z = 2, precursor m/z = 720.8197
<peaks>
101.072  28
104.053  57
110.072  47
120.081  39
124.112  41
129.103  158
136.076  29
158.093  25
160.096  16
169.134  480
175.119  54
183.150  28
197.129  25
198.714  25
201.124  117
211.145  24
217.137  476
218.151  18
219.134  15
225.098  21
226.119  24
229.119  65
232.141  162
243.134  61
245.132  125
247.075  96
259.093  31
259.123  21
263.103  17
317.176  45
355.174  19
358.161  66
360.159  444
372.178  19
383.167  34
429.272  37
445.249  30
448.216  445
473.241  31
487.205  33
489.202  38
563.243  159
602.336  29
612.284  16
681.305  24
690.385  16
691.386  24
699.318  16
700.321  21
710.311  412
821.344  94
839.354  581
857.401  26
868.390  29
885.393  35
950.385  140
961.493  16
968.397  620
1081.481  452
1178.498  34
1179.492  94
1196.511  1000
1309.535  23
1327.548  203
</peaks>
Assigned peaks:
ion	m/z
y10	1196.511
y8	968.397
y7	839.354
a2	217.137
y9	1081.481
y4	448.216
b3	360.159
y6	710.311
y11	1327.548
y2	232.141
y5	563.243
y8-H2O	950.385
b2	245.132
int. DL-CO	201.124
int. MD	247.075
y10-NH3	1179.492
y7-H2O	821.344
int. DLE	358.161
int. DL	229.119
int. LE	243.134
imm M	104.053
y1	175.119
imm F	120.081
int. MDLE	489.202
y10-H2O	1178.498
int. DLEE	487.205
b4	473.241
int. EE	259.093
a4	445.249
y1-NH3	158.093
y11-H2O	1309.535
int. LEE	372.178
int. FD	263.103
Best hit: IMDLEEFDSEGR (0.99)
Mods: none
Formula: C60H93N15O24S
Calculated monoisotopic mass: 1439.6239 Da
Explained intensity: 82%
Backbone bonds with an ion: 10 of 11
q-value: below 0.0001
Observed mass: 1439.625 Da

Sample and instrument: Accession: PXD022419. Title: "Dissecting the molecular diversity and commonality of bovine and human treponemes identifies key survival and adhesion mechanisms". Sample details: organism: Treponema phagedenis; material: cell pellet. The peptides come from proteins digested with trypsin. Spectrometer: Q Exactive.